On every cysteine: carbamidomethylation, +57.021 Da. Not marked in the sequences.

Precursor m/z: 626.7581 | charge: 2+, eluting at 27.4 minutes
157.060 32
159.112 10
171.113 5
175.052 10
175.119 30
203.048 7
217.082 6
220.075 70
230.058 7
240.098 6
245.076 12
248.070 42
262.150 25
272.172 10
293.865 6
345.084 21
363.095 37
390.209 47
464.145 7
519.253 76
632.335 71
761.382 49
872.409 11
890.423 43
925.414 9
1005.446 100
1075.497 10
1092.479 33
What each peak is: 175.119 = y_1 +R; 262.150 = y_2 +S; 390.209 = y_3 +Q; 519.253 = y_4 +E; 632.335 = y_5 +L; 761.382 = y_6 +E; 890.423 = y_7 +E; 1005.446 = y_8 +D; 1092.479 = y_9 +S; 248.070 = b_2 +CS; 363.095 = b_3 +D; 872.409 = y_7-H2O; 230.058 = b_2-H2O; 345.084 = b_3-H2O; 220.075 = a_2; 217.082 = DE-CO internal; 245.076 = DE internal
Matches:
  CSDEELEQSR | secure
Modifications: only the fixed ones; Calculated monoisotopic mass: 1251.5037 Da; Backbone bonds with an ion: 9 of 9; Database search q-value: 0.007; Precursor neutral mass: 1251.502 Da; Peptide ends: one end was not made by the enzyme

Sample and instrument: The digesting enzyme was trypsin. Instrument for these spectra: Q Exactive.